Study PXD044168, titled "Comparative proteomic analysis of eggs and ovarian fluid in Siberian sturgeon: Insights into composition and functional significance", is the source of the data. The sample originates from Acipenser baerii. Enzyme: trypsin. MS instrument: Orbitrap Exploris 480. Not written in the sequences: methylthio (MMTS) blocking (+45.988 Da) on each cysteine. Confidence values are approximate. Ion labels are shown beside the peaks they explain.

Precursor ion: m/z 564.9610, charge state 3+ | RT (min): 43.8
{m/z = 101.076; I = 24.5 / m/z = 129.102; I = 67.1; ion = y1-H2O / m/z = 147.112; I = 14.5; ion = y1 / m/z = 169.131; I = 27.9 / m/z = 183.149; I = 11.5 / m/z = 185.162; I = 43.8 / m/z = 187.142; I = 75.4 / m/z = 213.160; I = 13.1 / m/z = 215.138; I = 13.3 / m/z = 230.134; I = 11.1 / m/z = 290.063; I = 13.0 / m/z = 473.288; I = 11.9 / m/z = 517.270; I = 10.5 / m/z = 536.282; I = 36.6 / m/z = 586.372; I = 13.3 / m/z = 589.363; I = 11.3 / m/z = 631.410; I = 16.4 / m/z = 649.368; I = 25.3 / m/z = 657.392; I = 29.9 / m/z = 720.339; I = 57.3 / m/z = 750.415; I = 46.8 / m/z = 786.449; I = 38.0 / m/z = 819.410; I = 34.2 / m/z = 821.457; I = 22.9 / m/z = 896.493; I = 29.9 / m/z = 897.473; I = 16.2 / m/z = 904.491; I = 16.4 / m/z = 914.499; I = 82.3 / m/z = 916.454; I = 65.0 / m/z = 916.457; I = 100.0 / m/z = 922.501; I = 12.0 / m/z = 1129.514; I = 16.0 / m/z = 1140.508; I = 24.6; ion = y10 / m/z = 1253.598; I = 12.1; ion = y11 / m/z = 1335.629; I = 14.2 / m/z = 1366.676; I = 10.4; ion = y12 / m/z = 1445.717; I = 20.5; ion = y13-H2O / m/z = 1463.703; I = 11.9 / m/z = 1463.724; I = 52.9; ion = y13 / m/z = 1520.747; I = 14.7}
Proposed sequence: KTPLLPDSAQVNIMK, carrying a calcium ion in place of two protons (+37.947 Da) at an undetermined site
Match confidence: 20%
Could also be: KTPILPDSAQVNIMK with a calcium ion in place of two protons (+37.947 Da); the site is not settled, 20%; something else, 60%